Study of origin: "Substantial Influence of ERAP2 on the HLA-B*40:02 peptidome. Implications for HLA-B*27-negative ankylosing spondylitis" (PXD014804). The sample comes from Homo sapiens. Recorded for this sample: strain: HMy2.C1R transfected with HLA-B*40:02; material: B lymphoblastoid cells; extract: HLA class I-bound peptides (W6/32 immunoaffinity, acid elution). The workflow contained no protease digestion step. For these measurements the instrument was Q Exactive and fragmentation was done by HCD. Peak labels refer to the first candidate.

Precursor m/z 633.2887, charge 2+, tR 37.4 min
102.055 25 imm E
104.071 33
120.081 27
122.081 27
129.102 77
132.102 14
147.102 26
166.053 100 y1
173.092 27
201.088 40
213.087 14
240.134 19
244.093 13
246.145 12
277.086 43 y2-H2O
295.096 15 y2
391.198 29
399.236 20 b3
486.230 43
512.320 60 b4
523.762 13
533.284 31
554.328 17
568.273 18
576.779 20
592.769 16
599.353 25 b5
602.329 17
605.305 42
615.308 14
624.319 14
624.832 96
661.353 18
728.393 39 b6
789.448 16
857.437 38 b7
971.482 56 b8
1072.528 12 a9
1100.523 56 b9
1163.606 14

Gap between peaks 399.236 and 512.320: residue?
Observed 113.084, residue mass 113.084, matched to leucine or isoleucine (L/I).

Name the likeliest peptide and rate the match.
REILSEENEM(ox) (confidence 99%)

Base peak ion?
At m/z 166.053 the ion is y1, which denotes the last residue (M), charge 1+.